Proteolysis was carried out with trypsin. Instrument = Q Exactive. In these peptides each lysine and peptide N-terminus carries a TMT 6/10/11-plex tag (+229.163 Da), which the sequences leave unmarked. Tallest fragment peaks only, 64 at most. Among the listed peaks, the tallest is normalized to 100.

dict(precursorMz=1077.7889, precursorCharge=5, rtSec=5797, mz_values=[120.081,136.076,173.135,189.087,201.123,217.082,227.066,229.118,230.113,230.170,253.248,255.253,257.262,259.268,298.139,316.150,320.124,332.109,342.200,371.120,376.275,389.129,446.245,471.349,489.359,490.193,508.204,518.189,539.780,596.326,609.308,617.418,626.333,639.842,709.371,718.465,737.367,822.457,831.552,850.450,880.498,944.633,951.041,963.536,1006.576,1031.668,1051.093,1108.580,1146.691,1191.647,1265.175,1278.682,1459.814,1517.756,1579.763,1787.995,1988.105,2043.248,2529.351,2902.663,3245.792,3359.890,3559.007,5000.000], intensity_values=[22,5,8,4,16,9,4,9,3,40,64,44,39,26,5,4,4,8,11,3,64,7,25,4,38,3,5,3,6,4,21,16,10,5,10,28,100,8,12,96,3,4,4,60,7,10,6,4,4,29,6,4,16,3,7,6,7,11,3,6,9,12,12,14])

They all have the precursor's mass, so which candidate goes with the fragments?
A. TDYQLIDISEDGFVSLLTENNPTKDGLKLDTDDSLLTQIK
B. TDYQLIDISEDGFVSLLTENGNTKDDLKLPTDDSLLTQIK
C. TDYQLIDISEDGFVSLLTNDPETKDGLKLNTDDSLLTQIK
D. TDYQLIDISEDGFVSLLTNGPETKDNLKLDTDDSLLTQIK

TDYQLIDISEDGFVSLLTENGNTKDDLKLPTDDSLLTQIK, option B. Compare the matched b and y ions: 18 for A, 20 for B, 17 for C and 17 for D.

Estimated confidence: 99%
Annotation:
immonium F	120.081
immonium Y	136.076
int. SE-CO	189.087
int. IS	201.123
int. SE	217.082
int. ID	229.118
int. TQ	230.113
whole tag	230.170
int. DIS-H2O	298.139
int. DIS	316.150
int. DGF	320.124
int. SED	332.109
int. LID	342.200
y1+	376.275
int. SEDG	389.129
b2+	446.245
y2-H2O+	471.349
y2+	489.359
b3+	609.308
y3+	617.418
a4+	709.371
y4+	718.465
b4+	737.367
a5+	822.457
y5+	831.552
b5+	850.450
y6+	944.633
b6+	963.536
y7+	1031.668
y8+	1146.691
b8+	1191.647
b9+	1278.682
y11+	1459.814
b12+	1579.763
y14+	2043.248
y20+	2902.663
y24+	3359.890